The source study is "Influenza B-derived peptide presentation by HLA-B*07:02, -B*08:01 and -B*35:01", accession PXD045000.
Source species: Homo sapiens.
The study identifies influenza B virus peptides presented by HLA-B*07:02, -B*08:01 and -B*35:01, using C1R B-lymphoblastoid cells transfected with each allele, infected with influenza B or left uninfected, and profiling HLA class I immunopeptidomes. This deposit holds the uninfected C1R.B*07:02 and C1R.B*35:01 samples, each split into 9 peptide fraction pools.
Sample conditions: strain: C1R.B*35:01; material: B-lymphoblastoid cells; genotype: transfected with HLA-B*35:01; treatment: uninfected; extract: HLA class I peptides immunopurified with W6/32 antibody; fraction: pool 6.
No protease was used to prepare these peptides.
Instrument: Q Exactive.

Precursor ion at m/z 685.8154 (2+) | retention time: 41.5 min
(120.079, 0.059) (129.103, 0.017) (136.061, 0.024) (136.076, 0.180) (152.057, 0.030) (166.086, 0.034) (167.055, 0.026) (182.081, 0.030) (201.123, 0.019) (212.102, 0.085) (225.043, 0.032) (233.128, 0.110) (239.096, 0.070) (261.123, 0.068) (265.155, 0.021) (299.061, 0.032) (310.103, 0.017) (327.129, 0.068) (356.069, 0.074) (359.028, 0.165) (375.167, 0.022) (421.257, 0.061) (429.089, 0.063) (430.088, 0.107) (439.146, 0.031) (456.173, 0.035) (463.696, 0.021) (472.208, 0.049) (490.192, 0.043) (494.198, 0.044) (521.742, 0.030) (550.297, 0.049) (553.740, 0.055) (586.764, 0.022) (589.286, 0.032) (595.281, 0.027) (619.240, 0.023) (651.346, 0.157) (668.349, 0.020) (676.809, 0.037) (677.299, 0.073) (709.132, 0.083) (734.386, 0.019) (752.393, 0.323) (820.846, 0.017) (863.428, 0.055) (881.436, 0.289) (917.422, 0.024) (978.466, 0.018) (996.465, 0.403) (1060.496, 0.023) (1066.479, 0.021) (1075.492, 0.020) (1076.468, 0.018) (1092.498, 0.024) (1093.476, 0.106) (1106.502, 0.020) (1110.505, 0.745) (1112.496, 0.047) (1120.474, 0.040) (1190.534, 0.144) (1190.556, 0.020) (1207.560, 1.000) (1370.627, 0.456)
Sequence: YPNDETTERVF
Confidence in the match: near certain
PTMs: none; Mass error: +0.9 ppm; Source protein: Vesicular integral-membrane protein VIP36 (LMAN2, Q12907); Neutral mass: 1369.616 Da; Order not fixed by the main ion series: none
Fragment matches: 120.079 Imm-F | 136.076 Imm-Y | 166.086 y1 | 212.102 internal-PN | 233.128 a2 | 261.123 b2 | 265.155 y2 | 327.129 internal-PND | 375.167 b3 | 421.257 y3 | 456.173 internal-PNDE | 490.192 b4 | 550.297 y4 | 553.740 b9^2+ | 595.281 y10-H2O^2+ | 619.240 b5 | 651.346 y5 | 676.809 parent-H2O^2+ | 677.299 parent-NH3^2+ | 734.386 y6-H2O | 752.393 y6 | 863.428 y7-H2O | 881.436 y7 | 996.465 y8 | 1092.498 y9-H2O | 1093.476 y9-NH3 | 1110.505 y9 | 1190.534 y10-NH3 | 1207.560 y10 | 1370.627 parent